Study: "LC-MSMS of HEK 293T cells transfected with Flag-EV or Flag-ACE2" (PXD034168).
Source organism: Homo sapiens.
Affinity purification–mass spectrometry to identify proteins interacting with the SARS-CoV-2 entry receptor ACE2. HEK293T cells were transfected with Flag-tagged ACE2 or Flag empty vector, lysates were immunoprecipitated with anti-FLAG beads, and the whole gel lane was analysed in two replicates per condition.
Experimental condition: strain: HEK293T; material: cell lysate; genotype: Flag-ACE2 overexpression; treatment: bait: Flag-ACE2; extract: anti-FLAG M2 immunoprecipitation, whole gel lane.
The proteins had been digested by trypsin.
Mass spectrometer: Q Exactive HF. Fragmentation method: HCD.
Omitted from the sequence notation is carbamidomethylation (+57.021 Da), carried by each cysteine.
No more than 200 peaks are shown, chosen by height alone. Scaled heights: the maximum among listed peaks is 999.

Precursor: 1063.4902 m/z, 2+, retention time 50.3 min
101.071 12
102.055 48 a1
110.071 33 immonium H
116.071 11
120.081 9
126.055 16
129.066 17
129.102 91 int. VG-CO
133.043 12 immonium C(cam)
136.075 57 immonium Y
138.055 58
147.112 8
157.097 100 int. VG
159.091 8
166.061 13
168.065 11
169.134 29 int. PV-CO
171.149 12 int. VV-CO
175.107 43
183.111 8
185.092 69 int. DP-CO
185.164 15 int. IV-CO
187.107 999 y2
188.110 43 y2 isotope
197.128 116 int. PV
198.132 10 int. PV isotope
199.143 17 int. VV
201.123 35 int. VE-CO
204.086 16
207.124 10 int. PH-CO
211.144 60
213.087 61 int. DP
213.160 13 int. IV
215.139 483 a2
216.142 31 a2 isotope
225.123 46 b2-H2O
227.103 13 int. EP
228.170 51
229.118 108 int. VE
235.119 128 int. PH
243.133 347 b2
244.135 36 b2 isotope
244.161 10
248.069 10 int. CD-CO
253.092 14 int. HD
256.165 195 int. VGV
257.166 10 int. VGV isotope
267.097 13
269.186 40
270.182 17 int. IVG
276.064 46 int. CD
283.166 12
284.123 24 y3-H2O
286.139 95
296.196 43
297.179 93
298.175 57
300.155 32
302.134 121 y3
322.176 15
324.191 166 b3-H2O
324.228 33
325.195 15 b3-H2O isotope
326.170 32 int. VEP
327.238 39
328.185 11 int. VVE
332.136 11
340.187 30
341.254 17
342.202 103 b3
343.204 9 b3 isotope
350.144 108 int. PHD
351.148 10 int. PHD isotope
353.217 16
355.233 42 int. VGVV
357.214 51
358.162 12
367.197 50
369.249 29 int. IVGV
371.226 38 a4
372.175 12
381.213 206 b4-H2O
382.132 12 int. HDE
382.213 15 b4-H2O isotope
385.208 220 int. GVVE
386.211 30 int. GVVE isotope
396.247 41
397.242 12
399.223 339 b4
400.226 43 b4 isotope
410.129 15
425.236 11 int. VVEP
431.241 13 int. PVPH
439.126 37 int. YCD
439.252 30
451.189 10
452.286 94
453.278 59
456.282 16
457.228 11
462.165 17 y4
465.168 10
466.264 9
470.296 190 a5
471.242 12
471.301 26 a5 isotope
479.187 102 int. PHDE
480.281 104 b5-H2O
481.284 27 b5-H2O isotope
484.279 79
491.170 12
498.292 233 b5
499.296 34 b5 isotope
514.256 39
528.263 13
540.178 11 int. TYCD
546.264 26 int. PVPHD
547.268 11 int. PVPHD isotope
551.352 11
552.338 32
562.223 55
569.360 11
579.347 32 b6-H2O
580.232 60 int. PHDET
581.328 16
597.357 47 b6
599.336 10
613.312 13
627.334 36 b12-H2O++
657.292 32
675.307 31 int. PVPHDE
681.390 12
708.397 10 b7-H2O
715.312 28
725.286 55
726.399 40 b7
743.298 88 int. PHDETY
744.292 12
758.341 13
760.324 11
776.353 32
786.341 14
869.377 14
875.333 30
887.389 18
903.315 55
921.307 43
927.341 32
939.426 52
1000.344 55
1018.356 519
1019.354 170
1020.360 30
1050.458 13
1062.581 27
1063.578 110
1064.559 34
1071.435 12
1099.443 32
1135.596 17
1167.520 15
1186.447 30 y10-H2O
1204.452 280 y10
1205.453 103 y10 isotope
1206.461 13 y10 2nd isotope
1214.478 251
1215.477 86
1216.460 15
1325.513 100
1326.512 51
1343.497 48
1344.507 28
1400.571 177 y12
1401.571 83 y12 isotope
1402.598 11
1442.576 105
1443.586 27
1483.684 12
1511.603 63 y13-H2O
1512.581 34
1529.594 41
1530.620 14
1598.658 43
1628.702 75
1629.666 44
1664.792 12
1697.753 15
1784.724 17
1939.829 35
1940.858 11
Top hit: EIVGVVEPVPHDETYCDPA, 99%
Theoretical neutral mass: 2124.9674 Da
Share of listed intensity explained: 62%
Bond coverage: 10 of 18
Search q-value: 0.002
Stretches of unproven order: E1-I2, P8-V9, P10-Y15, P18-A19